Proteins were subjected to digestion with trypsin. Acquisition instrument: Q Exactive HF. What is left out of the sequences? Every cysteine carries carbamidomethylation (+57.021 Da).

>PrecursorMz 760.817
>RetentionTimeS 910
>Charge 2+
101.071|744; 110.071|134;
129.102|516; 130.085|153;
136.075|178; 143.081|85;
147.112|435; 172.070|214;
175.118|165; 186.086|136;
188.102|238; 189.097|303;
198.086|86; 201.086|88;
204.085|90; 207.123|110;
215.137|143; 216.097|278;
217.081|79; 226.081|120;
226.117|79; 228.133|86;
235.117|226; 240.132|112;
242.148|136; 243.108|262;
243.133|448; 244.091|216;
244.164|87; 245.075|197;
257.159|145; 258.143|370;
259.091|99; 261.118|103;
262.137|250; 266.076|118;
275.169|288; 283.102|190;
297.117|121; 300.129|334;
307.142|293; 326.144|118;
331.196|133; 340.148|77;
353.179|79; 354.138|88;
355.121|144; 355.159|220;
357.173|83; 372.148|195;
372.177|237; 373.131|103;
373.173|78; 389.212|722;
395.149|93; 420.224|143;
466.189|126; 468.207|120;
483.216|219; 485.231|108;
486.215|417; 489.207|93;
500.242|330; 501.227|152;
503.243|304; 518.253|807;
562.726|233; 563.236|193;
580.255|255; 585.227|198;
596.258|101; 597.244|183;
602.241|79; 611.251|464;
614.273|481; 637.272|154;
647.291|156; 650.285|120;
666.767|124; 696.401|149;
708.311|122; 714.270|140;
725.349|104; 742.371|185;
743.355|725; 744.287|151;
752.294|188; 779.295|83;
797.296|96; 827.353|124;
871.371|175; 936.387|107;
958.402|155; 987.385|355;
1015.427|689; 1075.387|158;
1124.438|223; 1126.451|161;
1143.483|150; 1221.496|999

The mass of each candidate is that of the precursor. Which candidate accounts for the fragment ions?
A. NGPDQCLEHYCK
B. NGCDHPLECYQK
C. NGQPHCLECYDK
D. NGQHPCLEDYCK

Answer C: NGQPHCLECYDK.

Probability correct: 99%
Explained peaks: immonium Q (101.071), immonium H (110.071), y1-H2O (129.102), y1-NH3 (130.085), immonium Y (136.075), y1 (147.112), b2 (172.070), y2 (262.137), b3-NH3 (283.102), b3 (300.129), int(PHC) (395.149), y8^2+ (562.726), y4 (585.227), y9-H2O^2+ (602.241), y9^2+ (611.251), int(PHCLE) (637.272), y10-NH3^2+ (666.767), y5 (714.270), precursor-NH3^2+ (752.294), int(PHCLEC) (797.296), y6 (827.353), b8 (936.387), y7 (987.385), y8 (1124.438), y9 (1221.496)